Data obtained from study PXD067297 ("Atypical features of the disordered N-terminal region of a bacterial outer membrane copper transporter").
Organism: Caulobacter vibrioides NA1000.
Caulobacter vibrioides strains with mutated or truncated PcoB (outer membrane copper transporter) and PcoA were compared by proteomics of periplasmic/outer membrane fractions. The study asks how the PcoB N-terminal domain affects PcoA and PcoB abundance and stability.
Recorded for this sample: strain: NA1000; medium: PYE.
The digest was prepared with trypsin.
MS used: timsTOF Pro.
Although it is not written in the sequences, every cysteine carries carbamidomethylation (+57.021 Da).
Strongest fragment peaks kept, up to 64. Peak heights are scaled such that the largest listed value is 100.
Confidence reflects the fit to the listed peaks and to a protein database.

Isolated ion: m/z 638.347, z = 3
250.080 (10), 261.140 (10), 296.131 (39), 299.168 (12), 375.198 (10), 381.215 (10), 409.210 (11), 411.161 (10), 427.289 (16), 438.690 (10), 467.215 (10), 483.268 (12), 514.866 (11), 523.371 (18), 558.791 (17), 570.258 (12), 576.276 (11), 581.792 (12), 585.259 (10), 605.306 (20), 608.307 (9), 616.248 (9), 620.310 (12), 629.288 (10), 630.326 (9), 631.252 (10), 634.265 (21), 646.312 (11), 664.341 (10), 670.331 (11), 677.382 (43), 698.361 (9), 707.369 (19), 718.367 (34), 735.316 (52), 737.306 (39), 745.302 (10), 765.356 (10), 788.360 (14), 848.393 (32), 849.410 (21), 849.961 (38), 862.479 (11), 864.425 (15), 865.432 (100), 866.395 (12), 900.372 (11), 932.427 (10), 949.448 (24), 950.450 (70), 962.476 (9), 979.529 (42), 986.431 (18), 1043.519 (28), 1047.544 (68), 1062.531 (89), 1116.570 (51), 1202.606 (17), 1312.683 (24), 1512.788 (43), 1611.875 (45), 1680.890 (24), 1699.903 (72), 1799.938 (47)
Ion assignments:
b10²⁺	483.268
y6	677.382
y14-H2O²⁺	698.361
y14²⁺	707.369
y17²⁺	849.961
y13	1312.683
y15	1512.788
y16	1611.875
y17-H2O	1680.890
y18	1799.938
Likeliest peptide: LTSVVTHGGLDGVTSQLTK
Confidence in the match: fairly high
Modifications: none
Molecular formula: C82H141N23O29
Share of listed intensity explained: 20%
Bonds covered: 8 of 18
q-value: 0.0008
Protein match: FeS assembly protein SufD (sufD, A0A0H3C7S9)
Organism: Caulobacter vibrioides
Cleavage: one end was not made by the enzyme
Residues whose order the peaks leave open: H7-L10, D11-V13, T14-K19